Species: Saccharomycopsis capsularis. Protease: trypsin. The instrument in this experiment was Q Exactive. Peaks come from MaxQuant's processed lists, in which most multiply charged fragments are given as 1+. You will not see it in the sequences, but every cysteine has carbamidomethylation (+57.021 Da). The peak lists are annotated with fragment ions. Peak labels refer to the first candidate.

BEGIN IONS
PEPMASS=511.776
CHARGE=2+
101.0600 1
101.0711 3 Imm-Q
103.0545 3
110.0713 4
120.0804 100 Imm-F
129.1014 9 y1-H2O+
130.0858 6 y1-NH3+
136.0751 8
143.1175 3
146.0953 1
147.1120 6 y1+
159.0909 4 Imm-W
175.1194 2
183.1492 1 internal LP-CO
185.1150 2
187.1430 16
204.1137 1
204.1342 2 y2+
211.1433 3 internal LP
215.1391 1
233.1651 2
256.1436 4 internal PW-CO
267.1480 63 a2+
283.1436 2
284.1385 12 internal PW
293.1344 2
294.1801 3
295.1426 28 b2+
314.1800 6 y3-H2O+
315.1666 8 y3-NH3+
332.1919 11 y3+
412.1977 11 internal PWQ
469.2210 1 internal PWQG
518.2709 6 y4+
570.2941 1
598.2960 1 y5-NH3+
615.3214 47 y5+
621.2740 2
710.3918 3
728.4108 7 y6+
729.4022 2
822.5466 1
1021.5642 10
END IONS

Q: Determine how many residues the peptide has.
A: Residues: 8.

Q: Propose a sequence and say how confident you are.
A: FFLPWQGK [0.99]

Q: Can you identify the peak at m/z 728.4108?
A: The ion y6+ accounts for m/z 728.4108: the last 6 residues (LPWQGK), charge 1+.

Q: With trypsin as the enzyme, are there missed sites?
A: Zero missed sites.